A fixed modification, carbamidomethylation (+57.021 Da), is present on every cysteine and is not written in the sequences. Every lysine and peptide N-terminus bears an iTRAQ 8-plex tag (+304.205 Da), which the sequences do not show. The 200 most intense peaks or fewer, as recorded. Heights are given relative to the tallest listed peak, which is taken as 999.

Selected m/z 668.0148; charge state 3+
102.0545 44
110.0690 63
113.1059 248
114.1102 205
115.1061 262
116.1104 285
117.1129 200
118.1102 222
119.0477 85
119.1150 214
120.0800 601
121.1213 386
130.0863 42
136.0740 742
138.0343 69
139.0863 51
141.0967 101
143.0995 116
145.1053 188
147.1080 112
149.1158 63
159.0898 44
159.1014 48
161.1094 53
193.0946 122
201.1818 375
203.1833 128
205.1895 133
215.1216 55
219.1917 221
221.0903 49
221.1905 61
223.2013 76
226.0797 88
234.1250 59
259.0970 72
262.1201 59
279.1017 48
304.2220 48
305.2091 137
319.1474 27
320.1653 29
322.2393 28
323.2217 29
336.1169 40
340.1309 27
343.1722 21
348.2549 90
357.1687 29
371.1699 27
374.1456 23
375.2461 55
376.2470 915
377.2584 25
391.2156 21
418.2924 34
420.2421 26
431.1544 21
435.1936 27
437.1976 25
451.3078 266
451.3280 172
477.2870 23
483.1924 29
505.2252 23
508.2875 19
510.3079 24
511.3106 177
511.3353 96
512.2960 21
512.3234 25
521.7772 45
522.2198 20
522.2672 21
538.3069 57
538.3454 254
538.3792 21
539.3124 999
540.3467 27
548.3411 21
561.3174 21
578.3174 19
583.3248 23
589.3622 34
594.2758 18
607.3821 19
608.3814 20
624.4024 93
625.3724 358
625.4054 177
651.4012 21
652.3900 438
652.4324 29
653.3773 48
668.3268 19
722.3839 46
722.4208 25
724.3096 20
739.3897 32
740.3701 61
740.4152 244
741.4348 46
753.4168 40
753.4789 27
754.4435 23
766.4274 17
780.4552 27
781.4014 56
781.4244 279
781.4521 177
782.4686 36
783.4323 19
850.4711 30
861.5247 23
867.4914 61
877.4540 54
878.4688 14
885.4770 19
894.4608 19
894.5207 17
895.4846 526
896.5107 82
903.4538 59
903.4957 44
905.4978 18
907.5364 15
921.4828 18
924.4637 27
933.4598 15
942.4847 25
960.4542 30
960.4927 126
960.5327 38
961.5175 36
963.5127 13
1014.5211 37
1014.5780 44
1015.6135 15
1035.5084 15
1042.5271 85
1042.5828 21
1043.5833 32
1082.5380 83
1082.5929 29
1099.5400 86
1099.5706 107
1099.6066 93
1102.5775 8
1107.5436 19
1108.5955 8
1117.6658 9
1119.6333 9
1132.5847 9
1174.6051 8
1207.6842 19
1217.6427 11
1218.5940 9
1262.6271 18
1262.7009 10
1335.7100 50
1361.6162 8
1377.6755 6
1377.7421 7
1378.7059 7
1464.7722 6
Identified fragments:
538.3454: y2 +SK
625.3724: y3 +S
740.4152: y4 +D
903.4538: y5 +Y
960.4927: y6 +G
1107.5436: y7 +F
376.2470: b1 +A
539.3124: b2 +Y
652.3900: b3 +L
781.4521: b4 +E
895.4846: b5 +N
1099.5706: b7 +FG
1262.6271: b8 +Y
1377.6755: b9 +D
607.3821: y3-H2O
722.3839: y4-H2O
885.4770: y5-H2O
942.4847: y6-H2O
877.4540: b5-H2O
878.4688: b5-NH3
1082.5380: b7-NH3
348.2549: a1
511.3106: a2
624.4024: a3
867.4914: a5
221.0903: int(GY)
234.1250: int(NF-CO)
262.1201: int(NF)
336.1169: int(GYD)
102.0545: imm. E
136.0740: imm. Y
113.1059: tag reporter
114.1102: tag reporter
115.1061: tag reporter
116.1104: tag reporter
117.1129: tag reporter
118.1102: tag reporter
119.1150: tag reporter
121.1213: tag reporter
Sequence: AYLENFGYDSSK
Estimated confidence: secure
Alternative assignments: -
Mods: only the fixed ones
Molecular formula: C77[13C]14H136N20[15N]2O28
Precursor mass error: -3.9 ppm
Explained intensity: 54%
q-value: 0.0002
Observed mass: 2001.023 Da

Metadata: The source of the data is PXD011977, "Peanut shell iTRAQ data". The sample was obtained from Arachis hypogaea. Experimental condition: run type: fraction series; material: shell; extract: high-pH reversed-phase peptide fraction; itraq channels: mixed treatment conditions. For digestion, trypsin was used. MS instrument: TripleTOF 5600.